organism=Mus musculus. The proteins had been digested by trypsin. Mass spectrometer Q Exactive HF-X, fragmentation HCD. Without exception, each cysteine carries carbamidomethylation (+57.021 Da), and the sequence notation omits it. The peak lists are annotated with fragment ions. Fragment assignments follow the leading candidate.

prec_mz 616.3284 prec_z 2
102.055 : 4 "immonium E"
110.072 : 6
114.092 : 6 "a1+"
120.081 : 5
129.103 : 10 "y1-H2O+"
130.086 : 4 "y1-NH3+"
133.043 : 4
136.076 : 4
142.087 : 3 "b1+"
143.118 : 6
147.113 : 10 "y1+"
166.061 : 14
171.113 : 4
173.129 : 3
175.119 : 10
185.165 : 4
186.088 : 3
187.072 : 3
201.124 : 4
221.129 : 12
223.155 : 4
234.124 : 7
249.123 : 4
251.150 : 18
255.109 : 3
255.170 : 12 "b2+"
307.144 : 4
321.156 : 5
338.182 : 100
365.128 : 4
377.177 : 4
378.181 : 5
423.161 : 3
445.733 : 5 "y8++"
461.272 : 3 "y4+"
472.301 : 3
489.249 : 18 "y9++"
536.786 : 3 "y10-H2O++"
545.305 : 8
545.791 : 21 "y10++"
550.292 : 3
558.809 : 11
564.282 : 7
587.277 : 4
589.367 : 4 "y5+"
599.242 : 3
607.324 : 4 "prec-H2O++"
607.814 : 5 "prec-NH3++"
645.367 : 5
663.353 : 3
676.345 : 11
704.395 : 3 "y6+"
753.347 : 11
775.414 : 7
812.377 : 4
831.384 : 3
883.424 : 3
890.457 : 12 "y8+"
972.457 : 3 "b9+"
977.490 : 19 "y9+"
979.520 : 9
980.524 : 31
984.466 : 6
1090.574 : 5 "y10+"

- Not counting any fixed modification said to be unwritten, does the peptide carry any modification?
  Yes, the peptide is modified: acetylation on the N-terminus.

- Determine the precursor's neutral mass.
  Result 1230.642 Da; calc: (m/z − 1.00728) × 2.

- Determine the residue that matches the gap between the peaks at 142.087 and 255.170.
  The spacing of 113.083 matches leucine or isoleucine (L/I), whose residue mass is 113.084.

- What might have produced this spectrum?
  - (+42.01)-VLSGEDKSNIK (confident)

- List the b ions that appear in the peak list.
  b1, b2 and b9.

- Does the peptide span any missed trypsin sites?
  Count: 1. Location: after K7.